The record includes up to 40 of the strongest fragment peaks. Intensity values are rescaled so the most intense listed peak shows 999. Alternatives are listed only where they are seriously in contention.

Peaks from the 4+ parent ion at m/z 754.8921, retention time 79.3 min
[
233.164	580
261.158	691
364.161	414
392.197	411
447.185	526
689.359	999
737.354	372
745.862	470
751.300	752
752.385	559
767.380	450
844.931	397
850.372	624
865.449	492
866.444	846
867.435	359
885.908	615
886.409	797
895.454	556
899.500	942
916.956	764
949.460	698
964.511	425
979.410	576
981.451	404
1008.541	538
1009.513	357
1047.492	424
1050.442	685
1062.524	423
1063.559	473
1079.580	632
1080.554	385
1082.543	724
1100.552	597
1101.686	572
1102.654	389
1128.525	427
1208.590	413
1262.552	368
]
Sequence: VDLSKPLVATC(+57.02)GSGVTAC(+57.02)HVVLGAFLC(+57.02)GK
Estimated probability: 90%
PTMs: carbamidomethylation on C11, carbamidomethylation on C18 and carbamidomethylation on C27 | Monoisotopic mass: 3015.5344 Da | Precursor mass error: +1.6 ppm | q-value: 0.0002 | Protein match: 3-mercaptopyruvate sulfurtransferase (Mpst, Q99J99) | Protein's organism: Mus musculus | Order taken from the database: V1-A9, T10-C11, G12-S13, G14-V20, G23-L26, C27-K29
Ions assigned:
[
233.164	580 none
261.158	691 none
364.161	414 y3
392.197	411 none
447.185	526 none
689.359	999 none
737.354	372 none
745.862	470 none
751.300	752 none
752.385	559 y7
767.380	450 none
844.931	397 y16^2
850.372	624 none
865.449	492 y8
866.444	846 none
867.435	359 none
885.908	615 none
886.409	797 none
895.454	556 none
899.500	942 none
916.956	764 y18^2
949.460	698 none
964.511	425 y9
979.410	576 none
981.451	404 none
1008.541	538 none
1009.513	357 none
1047.492	424 y20^2
1050.442	685 none
1062.524	423 none
1063.559	473 none
1079.580	632 none
1080.554	385 none
1082.543	724 none
1100.552	597 none
1101.686	572 none
1102.654	389 none
1128.525	427 none
1208.590	413 none
1262.552	368 none
]

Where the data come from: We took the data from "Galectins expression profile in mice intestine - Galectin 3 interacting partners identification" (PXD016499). The sample material stems from Mus musculus. The study asks whether glycolipid- and galectin-driven (GL-Lect) endocytosis operates in mouse intestinal enterocytes. Galectins in jejunum enterocyte lysates were enriched with lactose beads and identified by MS. His-tagged galectin-3 bound to jejunum (versus PBS alone) was pulled down with Ni-NTA to identify its binding partners. Jejunum enterocyte lysates (Triton X-100/NP40); lactose-agarose pull-down with on-bead trypsin/LysC digestion, or Gal3-His Ni-NTA pull-down, SDS-PAGE band, in-gel digestion, StageTip desalting; nanoLC-MS/MS on Q Exactive HF-X or Orbitrap Fusion. Recorded for this sample: strain: C57BL/6; material: jejunum enterocytes. Digestion enzyme: trypsin. Fragmentation was carried out by HCD.